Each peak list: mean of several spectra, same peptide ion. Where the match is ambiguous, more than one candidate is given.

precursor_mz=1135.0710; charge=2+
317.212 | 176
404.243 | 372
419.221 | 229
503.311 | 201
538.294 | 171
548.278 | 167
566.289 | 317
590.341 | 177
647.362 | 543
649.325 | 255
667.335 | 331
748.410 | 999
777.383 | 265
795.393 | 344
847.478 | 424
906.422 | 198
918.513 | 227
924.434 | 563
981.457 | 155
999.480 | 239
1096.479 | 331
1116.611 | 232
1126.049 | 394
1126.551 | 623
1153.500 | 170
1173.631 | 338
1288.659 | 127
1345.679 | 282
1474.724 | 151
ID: GTIFFTQEGDGPTAVTGSVSGLK (almost certain)
Modifications: none
Chemical formula: C100H157N25O35
Monoisotopic mass: 2268.1274 Da
From protein: Superoxide dismutase [Cu-Zn] 4AP (SODCC.2, P23346)
Location: 16-38
Protein's organism: Zea mays
Residues whose order the peaks leave open: G1-I3, P12-T13, G21-K23
Annotation: y3 317.212 | y4 404.243 | y5 503.311 | y6 590.341 | y7 647.362 | y8 748.410 | y9 847.478 | y10 918.513 | y12 1116.611 | y13 1173.631 | y14 1288.659 | y15 1345.679 | y16 1474.724 | y20^2 999.480 | b4 419.221 | b5 566.289 | b6 667.335 | b7 795.393 | b8 924.434 | b9 981.457 | b10 1096.479 | b11 1153.500 | b5-H2O 548.278 | b6-H2O 649.325 | b7-H2O 777.383 | b8-H2O 906.422 | a5 538.294 | precursor-H2O^2 1126.049 | precursor-NH3^2 1126.551

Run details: Derived from Zea mays. Precursor fragmentation: CID.